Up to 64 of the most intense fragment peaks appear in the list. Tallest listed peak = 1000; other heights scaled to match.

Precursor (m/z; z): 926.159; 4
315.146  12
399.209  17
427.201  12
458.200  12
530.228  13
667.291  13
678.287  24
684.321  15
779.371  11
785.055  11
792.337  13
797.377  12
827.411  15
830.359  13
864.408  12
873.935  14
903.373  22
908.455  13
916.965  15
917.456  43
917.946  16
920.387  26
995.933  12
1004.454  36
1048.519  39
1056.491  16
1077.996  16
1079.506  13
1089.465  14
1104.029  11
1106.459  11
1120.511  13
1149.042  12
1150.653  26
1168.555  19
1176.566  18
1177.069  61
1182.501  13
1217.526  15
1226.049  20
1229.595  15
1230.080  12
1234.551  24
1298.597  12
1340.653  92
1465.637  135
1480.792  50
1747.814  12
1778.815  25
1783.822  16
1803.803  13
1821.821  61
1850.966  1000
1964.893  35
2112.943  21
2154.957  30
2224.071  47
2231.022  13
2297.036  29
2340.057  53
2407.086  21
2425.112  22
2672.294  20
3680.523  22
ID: not identified
Neutral mass: 3700.607 Da

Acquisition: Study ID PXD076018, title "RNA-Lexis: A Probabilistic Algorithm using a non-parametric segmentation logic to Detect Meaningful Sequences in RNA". The sample derives from Homo sapiens. The protease here was trypsin. Run on Orbitrap Exploris 480. Fragment peaks have been charge-reduced to 1+ wherever their charge could be determined.